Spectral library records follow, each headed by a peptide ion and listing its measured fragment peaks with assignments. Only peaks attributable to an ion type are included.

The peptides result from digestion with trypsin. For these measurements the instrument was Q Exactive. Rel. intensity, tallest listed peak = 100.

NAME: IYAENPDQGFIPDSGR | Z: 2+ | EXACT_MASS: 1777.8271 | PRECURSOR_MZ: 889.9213
Ion m/z	int	ion
531.250	100	y5+
1188.572	79	y11+
319.172	54	y3+
277.154	21	b2+
136.075	18	imm Y
848.420	18	y8+
315.130	17	internal AEN
644.335	16	y6+
1091.505	15	y10+
348.192	12	b3+
249.159	12	a2+
Match probability: 0.99